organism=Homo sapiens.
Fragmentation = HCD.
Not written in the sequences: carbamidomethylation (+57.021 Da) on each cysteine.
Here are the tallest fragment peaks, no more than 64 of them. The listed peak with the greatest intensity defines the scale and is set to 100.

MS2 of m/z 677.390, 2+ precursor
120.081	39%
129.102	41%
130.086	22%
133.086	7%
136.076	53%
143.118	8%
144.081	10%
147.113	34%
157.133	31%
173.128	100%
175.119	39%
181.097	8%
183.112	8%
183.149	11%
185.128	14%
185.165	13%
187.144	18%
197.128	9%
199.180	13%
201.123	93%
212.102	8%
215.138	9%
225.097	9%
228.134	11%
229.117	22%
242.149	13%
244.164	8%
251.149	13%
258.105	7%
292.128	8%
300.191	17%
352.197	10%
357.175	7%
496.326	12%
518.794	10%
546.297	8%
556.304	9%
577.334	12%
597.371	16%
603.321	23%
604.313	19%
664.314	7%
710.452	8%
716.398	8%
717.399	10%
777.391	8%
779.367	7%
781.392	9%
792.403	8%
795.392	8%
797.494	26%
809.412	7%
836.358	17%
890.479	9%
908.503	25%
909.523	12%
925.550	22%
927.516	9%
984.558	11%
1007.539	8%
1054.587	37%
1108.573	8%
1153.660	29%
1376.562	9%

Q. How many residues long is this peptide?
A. Number of residues: 12.

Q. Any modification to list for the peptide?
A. No.

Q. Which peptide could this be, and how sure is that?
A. SIVEQSLTHLVK (confidence 0.99)

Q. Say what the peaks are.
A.
129.102	y1-H2O
130.086	y1-NH3
147.113	y1
173.128	a2
183.112	b2-H2O
187.144	int LT-CO
197.128	int LT-H2O
201.123	b2
215.138	int LT
229.117	int VE
251.149	int HL
300.191	b3
352.197	int LTH
357.175	int VEQ
496.326	y4
518.794	y9-H2O 2+
546.297	b10-NH3 2+
577.334	y10 2+
597.371	y5
710.452	y6
797.494	y7
908.503	y8-NH3
925.550	y8
1054.587	y9
1153.660	y10

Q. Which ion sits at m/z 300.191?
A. m/z 300.191 represents b3, namely the first 3 residues (SIV), charge 1+.

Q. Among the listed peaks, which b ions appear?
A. b2 and b3.

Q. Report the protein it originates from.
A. Dynein light chain Tctex-type 3 (DYNLT3, P51808), residues 46 to 57.

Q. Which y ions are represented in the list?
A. y1, y4, y5, y6, y7, y8, y9 and y10.